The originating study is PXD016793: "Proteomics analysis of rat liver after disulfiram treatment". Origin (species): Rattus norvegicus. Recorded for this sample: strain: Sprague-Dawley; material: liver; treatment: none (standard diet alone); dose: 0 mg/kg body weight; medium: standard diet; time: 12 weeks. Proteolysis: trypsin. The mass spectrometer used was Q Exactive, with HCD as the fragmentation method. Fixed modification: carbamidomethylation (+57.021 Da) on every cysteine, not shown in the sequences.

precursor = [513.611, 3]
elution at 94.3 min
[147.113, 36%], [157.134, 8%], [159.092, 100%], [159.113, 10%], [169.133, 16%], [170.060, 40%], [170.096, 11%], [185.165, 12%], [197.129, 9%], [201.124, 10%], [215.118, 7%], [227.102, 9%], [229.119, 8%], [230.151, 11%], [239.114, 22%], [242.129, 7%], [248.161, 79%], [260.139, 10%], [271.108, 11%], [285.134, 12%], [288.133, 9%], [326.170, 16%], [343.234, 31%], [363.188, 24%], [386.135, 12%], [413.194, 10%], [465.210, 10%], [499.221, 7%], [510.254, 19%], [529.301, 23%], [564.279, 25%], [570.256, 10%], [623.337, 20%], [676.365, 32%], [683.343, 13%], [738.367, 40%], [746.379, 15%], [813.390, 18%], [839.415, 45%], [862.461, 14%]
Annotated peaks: y1+ 147.11 | y6+ 676.37 | y3+ 343.23 | b5+ 564.28 | y5+ 529.30 | b2+ 239.11 | internal-PEV 326.17 | b7-H2O+ 746.38 | y8+ 862.46 | b4+ 465.21
Likeliest peptide: THPEVISVFGEPVK
ID confidence: very high
Modifications: none; Molecular formula: C71H111N17O21; Share of listed intensity explained: 27%; Protein: Mitochondrial import inner membrane translocase subunit Tim21 (Timm21, Q5U2X7); Position in protein: 150-163; Measured neutral mass: 1537.811 Da
Apparently also in the isolation window: WTDLFDTK, 2+, precursor 513.25. Ions: y2+ 248.16 | b2+ 288.13 | y3+ 363.19 | y4+ 510.25 | y5+ 623.34 | y6+ 738.37 | y7+ 839.42